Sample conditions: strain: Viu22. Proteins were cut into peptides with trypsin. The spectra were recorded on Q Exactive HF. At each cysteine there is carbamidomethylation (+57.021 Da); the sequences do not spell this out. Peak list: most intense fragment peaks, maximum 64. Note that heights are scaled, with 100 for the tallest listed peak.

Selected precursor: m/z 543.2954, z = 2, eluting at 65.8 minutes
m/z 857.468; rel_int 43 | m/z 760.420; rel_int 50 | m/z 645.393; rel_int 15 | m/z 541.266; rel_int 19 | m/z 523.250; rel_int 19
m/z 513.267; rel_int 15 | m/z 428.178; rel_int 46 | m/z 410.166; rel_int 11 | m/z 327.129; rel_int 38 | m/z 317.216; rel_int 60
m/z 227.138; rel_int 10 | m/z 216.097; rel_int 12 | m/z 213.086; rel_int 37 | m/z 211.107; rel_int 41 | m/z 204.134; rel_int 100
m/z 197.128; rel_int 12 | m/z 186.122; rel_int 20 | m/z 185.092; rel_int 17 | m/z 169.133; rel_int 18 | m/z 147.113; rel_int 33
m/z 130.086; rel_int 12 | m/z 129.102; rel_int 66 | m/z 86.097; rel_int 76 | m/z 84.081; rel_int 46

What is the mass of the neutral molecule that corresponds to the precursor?
The neutral mass is 1084.576 Da, from (m/z − 1.00728) × 2.

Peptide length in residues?
It has 10 residues.

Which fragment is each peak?
mz,ion
147.113,y1 +K
204.134,y2 +G
317.216,y3 +I
645.393,y6 +NTL
760.420,y7 +D
857.468,y8 +P
129.102,y1-H2O
130.086,y1-NH3
186.122,y2-H2O
211.107,b2-H2O
169.133,int. VP-CO
185.092,int. PD-CO
197.128,int. VP
213.086,int. PD
216.097,int. NT
327.129,int. PDN
428.178,int. PDNT
84.081,K-NH3 immonium
86.097,L/I immonium

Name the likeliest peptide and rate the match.
[+42.0106]-SVPDNTLIGK, probability 99%

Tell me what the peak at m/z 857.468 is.
m/z 857.468 is labelled y8, which refers to the last 8 residues (PDNTLIGK), charge 1+.

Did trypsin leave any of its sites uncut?
Zero missed sites.

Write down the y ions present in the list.
y1, y2, y3, y6, y7 and y8.

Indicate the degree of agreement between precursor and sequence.
Against the calculated m/z of 543.2955, the error is -0.2 ppm.